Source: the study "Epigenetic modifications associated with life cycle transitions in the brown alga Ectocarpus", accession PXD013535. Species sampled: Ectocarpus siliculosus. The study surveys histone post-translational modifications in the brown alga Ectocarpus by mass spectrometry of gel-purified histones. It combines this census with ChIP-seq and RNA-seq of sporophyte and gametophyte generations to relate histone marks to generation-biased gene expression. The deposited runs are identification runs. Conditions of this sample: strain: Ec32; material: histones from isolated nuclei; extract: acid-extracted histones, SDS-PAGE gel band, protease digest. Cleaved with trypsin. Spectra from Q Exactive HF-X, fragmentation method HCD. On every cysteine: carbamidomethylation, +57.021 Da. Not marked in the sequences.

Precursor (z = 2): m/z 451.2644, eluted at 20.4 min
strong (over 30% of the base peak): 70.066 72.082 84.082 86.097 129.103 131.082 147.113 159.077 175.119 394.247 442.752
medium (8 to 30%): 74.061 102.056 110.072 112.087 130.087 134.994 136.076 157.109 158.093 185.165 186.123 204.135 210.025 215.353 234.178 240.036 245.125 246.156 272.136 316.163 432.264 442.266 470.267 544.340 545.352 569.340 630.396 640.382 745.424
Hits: {"RDVVVASR": "99%"}
Calculated mass: 900.5141 Da | Intensity explained: 39% | Protein match: NADH:ubiquinone oxidoreductase complex I (Esi_0013_0187, D8LEE1) | Stretches of unproven order: none
Interpreted peaks: {"442.752": "precursor-NH3++", "175.119": "y1+", "72.082": "imm. V", "442.266": "precursor-H2O++", "158.093": "y1-NH3+", "630.396": "y6+", "112.087": "imm. R-NH3", "157.109": "y1-H2O+", "245.125": "y2-NH3+", "569.340": "b5+", "272.136": "b2+", "316.163": "y3-NH3+", "745.424": "y7+", "640.382": "b6+", "432.264": "y4+", "470.267": "b4+"}